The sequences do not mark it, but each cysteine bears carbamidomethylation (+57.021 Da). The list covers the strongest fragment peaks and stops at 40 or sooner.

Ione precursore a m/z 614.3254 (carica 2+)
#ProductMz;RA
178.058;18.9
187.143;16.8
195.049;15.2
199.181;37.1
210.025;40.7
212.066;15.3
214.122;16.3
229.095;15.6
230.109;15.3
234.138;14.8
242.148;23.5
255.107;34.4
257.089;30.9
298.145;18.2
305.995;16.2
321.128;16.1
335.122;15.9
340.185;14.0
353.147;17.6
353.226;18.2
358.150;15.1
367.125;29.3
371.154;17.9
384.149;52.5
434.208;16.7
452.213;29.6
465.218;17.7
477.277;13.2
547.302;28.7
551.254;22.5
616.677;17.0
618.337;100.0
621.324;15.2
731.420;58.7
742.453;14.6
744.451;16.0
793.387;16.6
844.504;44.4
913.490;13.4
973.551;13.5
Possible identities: {"[Delta:H(2)C(2)]-NNELIALVCR": 0.85}
Calculated monoisotopic mass: 1226.6441 Da
Explained intensity: 38%
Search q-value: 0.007
Source protein: Inosine-5'-monophosphate dehydrogenase (PF3D7_0920800, Q8I2U5)
Protein positions: 198-207
Order not shown by the fragments: N1-N2, L7-R10
Annotation: 618.337 y5, 731.420 y6, 384.149 b3, 844.504 y7, 255.107 b2, 367.125 b3-17, 547.302 y4, 973.551 y8

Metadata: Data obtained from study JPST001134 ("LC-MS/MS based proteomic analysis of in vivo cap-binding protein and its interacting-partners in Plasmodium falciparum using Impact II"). This sample is of Plasmodium falciparum 3D7 origin. Sample details: strain: 3D7. Digestion protease: trypsin. For these measurements the instrument was impact II.